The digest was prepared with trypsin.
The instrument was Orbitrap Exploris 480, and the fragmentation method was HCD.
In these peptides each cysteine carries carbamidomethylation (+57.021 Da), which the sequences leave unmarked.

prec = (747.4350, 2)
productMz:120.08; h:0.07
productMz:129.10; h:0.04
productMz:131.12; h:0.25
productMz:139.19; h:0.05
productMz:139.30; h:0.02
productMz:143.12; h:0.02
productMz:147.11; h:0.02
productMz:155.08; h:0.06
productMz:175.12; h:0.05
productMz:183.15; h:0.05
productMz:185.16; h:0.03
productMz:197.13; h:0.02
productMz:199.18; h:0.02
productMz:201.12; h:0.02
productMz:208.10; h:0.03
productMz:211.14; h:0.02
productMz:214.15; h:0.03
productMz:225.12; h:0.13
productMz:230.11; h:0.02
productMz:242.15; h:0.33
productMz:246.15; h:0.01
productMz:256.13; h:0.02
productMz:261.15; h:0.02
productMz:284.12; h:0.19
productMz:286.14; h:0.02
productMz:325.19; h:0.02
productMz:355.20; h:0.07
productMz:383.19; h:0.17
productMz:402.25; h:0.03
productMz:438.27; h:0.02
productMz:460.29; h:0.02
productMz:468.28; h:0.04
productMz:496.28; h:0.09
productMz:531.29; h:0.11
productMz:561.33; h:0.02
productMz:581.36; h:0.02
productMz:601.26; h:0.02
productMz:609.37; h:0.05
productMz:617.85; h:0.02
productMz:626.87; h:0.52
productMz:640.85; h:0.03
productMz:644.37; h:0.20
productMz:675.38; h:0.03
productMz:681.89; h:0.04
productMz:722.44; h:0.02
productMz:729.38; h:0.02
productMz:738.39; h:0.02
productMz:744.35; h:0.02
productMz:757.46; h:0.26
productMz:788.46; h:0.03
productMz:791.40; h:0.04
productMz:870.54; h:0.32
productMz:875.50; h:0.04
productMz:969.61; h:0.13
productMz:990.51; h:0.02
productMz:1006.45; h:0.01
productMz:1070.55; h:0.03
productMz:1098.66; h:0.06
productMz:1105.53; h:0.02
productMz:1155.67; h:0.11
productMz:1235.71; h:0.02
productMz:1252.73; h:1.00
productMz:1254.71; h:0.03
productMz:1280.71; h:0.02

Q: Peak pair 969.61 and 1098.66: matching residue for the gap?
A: The two peaks differ by 129.05; this matches glutamate (E), residue mass 129.04.

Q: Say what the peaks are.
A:
175.12: y(1)
402.25: y(3)
531.29: y(4)
644.37: y(5)
757.46: y(6)
870.54: y(7)
969.61: y(8)
1098.66: y(9)
1155.67: y(10)
1252.73: y(11)
626.87: y(11)²⁺
242.15: b(2)
1235.71: y(11)-NH3
681.89: y(12)-H2O²⁺
225.12: b(2)-NH3
214.15: a(2)
155.08: internal PG
284.12: internal PGE
286.14: internal GEV
383.19: internal PGEV
496.28: internal PGEVL

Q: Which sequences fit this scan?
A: {"LQPGEVLLLENLR": "99%"}

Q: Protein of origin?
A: Phosphoglycerate kinase (pgk, Q8A753, Bacteroides thetaiotaomicron), residues 104 to 116 (other genes whose proteins hold it: 2).

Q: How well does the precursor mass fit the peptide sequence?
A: Theoretical m/z 747.4379; mass error -3.9 ppm.

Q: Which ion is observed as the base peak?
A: m/z 1252.73 is labelled y(11), which refers to the last 11 residues (PGEVLLLENLR), charge 1+.

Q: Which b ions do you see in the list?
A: b2.